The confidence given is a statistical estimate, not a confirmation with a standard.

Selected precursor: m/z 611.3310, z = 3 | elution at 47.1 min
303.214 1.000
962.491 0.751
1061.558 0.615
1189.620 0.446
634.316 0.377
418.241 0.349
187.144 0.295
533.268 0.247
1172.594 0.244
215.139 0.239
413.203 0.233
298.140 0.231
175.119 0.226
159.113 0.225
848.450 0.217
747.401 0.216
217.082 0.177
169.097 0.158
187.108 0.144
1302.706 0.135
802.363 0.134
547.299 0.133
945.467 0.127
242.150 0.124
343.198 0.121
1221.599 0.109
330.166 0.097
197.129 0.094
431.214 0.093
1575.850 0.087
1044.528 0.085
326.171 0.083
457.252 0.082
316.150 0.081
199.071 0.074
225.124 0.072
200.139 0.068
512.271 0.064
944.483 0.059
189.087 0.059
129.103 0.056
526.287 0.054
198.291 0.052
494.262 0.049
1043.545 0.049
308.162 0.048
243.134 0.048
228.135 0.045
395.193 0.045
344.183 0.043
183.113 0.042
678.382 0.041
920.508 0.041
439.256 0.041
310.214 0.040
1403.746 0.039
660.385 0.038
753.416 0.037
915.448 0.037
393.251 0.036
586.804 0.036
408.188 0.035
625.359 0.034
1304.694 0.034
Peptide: VSELTIQVNTLTN(deam)DKR
Confidence in the match: very strong
Formula: C77H134N22O29; Calculated monoisotopic mass: 1830.9687 Da; Matched intensity: 84%; Cleavages seen: 14 of 15; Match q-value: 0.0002
Peak annotations:
303.214 1.000 (y2)
962.491 0.751 (y8)
1061.558 0.615 (y9)
1189.620 0.446 (y10)
634.316 0.377 (y5)
418.241 0.349 (y3)
187.144 0.295 (internal LT-CO)
533.268 0.247 (y4)
1172.594 0.244 (y10-NH3)
215.139 0.239 (internal LT)
413.203 0.233 (unknown)
298.140 0.231 (b3-H2O)
175.119 0.226 (y1)
159.113 0.225 (a2)
848.450 0.217 (y7)
747.401 0.216 (y6)
217.082 0.177 (internal SE)
169.097 0.158 (b2-H2O)
187.108 0.144 (b2)
1302.706 0.135 (y11)
802.363 0.134 (unknown)
547.299 0.133 (unknown)
945.467 0.127 (y8-NH3)
242.150 0.124 (internal IQ)
343.198 0.121 (internal TIQ)
1221.599 0.109 (unknown)
330.166 0.097 (internal SEL)
197.129 0.094 (internal LT-H2O)
431.214 0.093 (internal SELT)
1575.850 0.087 (unknown)
1044.528 0.085 (y9-NH3)
326.171 0.083 (internal ELT-H2O)
457.252 0.082 (unknown)
316.150 0.081 (b3)
199.071 0.074 (internal SE-H2O)
225.124 0.072 (internal EL-H2O)
200.139 0.068 (internal QV-CO)
512.271 0.064 (b5-H2O)
944.483 0.059 (y8-H2O)
189.087 0.059 (internal SE-CO)
129.103 0.056 (unknown)
526.287 0.054 (unknown)
198.291 0.052 (unknown)
494.262 0.049 (unknown)
1043.545 0.049 (y9-H2O)
308.162 0.048 (unknown)
243.134 0.048 (internal EL)
228.135 0.045 (internal QV)
395.193 0.045 (unknown)
344.183 0.043 (internal ELT)
183.113 0.042 (unknown)
678.382 0.041 (unknown)
920.508 0.041 (unknown)
439.256 0.041 (unknown)
310.214 0.040 (unknown)
1403.746 0.039 (y12)
660.385 0.038 (unknown)
753.416 0.037 (b7-H2O)
915.448 0.037 (unknown)
393.251 0.036 (unknown)
586.804 0.036 (y10-NH3^2)
408.188 0.035 (unknown)
625.359 0.034 (b6-H2O)
1304.694 0.034 (unknown)

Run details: In terms of species, the sample is from Schistosoma mansoni. Experimental condition: material: esophageal fragment; time: adult, 45 days after mouse infection. Proteins were subjected to digestion with trypsin.